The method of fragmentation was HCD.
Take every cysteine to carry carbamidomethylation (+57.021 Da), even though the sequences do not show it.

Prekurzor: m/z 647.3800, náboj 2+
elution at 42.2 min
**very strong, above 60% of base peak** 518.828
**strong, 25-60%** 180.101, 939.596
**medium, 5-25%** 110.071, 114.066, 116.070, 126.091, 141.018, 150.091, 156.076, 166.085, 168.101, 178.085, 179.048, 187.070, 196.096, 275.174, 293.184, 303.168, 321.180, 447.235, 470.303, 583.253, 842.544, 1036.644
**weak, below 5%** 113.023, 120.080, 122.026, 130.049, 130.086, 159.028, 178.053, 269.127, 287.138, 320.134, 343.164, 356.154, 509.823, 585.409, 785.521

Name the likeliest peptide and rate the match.
EGAPPGSLALRLL [confident, 99%]

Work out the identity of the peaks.
y5 585.409, y7 785.521, y8 842.544, y9 939.596, y9^2 470.303, y10 1036.644, y10^2 518.828, b2 187.070, y10-H2O^2 509.823

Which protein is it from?
Glycoprotein integral membrane protein 1 (GINM1, Q9NU53), residues 2 to 14.